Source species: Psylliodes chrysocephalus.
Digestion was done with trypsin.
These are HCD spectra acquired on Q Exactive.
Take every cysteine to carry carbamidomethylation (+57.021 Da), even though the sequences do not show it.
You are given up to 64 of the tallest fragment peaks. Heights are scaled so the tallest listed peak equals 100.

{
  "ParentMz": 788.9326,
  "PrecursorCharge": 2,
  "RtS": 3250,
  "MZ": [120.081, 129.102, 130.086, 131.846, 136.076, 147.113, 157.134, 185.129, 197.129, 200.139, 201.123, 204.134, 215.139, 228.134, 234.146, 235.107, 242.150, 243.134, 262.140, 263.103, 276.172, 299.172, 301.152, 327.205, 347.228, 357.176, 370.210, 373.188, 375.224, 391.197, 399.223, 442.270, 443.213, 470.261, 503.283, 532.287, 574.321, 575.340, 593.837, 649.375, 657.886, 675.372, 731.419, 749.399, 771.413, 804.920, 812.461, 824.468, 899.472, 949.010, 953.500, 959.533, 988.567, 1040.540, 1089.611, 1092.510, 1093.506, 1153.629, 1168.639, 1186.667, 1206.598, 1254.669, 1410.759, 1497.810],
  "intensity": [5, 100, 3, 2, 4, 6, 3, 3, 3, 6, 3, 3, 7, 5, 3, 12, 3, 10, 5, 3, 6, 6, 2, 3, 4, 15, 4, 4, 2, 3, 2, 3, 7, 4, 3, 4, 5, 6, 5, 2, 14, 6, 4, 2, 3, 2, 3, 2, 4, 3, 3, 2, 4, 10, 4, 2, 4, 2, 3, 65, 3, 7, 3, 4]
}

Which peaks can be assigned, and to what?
{"y1-H2O": 129.102, "y11": 1186.667, "y12++": 657.886, "a2": 235.107, "y1": 147.113, "y6": 675.372, "y11++": 593.837, "y2": 262.140, "y5": 574.321, "Imm-F": 120.081, "y9": 988.567, "y10": 1089.611, "y13++": 731.419, "b3-H2O": 373.188, "y8-H2O++": 442.270, "y4": 503.283, "b2": 263.103, "y1-NH3": 130.086, "internal-KPT": 327.205, "b3": 391.197, "y3": 375.224, "internal-TAQ": 301.152, "internal-PTSL": 399.223, "y12-NH3++": 649.375}

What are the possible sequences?
DFKPTSLLTAQLDK, 0.99
Likely also present: LENLVTAQSGVTLSEANHILEK (3+, m/z 789.43): b2 243.134, b3 357.176, b4 470.261, y7 824.468, y8 953.500, y9 1040.540, y11 1254.669, y13 1410.759